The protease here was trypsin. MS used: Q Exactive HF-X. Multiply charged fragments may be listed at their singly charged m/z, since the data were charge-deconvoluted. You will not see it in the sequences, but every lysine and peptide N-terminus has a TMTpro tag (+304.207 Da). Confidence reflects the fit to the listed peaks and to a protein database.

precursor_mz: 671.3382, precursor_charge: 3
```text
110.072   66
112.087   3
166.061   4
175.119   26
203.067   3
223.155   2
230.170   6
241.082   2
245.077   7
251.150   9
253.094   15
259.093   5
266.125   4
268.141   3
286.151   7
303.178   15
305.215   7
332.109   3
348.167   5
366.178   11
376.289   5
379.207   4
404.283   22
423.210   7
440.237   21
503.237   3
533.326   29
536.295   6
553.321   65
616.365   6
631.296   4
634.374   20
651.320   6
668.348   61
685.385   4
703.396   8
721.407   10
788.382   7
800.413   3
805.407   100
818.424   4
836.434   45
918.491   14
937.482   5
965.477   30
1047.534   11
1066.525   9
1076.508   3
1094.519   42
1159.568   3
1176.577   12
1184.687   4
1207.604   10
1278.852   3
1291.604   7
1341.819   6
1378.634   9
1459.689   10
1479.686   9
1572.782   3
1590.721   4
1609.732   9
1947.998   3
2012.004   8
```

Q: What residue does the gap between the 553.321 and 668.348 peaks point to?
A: Taking the difference yields 115.027, in agreement with aspartate (D), residue mass 115.027.

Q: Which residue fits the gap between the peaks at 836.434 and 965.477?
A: A gap of 129.043 fits glutamate (E), residue mass 129.043.

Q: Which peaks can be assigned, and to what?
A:
  175.119 y1 +R
  303.178 y2 +Q
  440.237 y3 +H
  553.321 y4 +L
  668.348 y5 +D
  805.407 y6 +H
  918.491 y7 +I
  1047.534 y8 +E
  1176.577 y9 +E
  1291.604 y10 +D
  1378.634 y11 +S
  1479.686 y12 +T
  404.283 b1 +V
  533.326 b2 +E
  634.374 b3 +T
  721.407 b4 +S
  836.434 b5 +D
  965.477 b6 +E
  1094.519 b7 +E
  1207.604 b8 +I
  1459.689 b10 +HD
  1572.782 b11 +L
  286.151 y2-NH3
  423.210 y3-NH3
  536.295 y4-NH3
  651.320 y5-NH3
  788.382 y6-NH3
  1590.721 y13-H2O
  616.365 b3-H2O
  703.396 b4-H2O
  818.424 b5-H2O
  1076.508 b7-H2O
  376.289 a1
  937.482 a6
  1066.525 a7
  2012.004 prec
  203.067 int SD
  223.155 int IH-CO
  241.082 int EE-H2O
  245.077 int DE
  251.150 int IH
  253.094 int HD
  259.093 int EE
  266.125 int HQ
  332.109 int SDE
  366.178 int IHD
  379.207 int LHQ
  503.237 int HDLH
  110.072 Imm-H
  112.087 Imm-R-NH3
  305.215 tag ion

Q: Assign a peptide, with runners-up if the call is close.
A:
* VETSDEEIHDLHQR (firm, 99%)

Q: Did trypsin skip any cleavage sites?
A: No missed sites.

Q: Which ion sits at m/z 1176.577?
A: The ion at m/z 1176.577 is y9, corresponding to the last 9 residues (EEIHDLHQR), charge 1+.

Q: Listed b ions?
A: b1, b2, b3, b4, b5, b6, b7, b8, b10 and b11.

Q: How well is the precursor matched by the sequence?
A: m/z (calc) = 671.3383; error = -0.2 ppm.